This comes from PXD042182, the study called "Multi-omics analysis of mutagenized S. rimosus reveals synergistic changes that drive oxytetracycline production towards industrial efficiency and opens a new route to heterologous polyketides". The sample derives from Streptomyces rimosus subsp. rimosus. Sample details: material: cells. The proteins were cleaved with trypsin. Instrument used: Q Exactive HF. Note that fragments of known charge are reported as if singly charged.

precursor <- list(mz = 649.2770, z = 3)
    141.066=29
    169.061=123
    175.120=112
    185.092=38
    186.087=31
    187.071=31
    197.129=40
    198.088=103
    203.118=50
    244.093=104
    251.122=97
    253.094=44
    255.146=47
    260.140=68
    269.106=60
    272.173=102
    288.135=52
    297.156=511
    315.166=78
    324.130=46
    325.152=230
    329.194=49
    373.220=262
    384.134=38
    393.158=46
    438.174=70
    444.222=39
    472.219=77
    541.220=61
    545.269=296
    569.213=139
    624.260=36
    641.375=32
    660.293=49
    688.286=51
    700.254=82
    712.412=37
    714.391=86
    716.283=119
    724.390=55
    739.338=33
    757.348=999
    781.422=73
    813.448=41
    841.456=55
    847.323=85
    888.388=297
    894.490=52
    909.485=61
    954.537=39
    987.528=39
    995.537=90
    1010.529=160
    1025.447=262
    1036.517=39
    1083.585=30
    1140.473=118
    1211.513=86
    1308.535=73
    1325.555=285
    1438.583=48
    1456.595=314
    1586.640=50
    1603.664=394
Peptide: EGGVFMNADHMPDGDTPR
Confidence in the match: almost certain, 99%
Next best: none found
Calculated mass: 1944.8094 Da; Mass error: -0.1 ppm; Explained intensity: 64%; Backbone bonds with an ion: 15 of 17; Species: Streptomyces rimosus
Explained peaks: 757.348 y_7, 1603.664 y_14, 1456.595 y_13, 888.388 y_8, 545.269 y_5, 1325.555 y_12, 373.220 y_3, 1025.447 y_9, 325.152 b_4-H2O, 169.061 b_2-H2O, 1140.473 y_10, 175.120 y_1, 244.093 b_3, 272.173 y_2, 1211.513 y_11, 472.219 b_5-H2O, 1308.535 y_12-NH3, 438.174 internal NADH, 269.106 internal HM, 1586.640 y_14-NH3, 660.293 y_6, 1438.583 y_13-H2O, 255.146 y_2-NH3, 324.130 internal ADH, 393.158 internal FMN, 253.094 internal DH, 384.134 internal DHM, 739.338 y_7-H2O, 187.071 b_2, 186.087 internal NA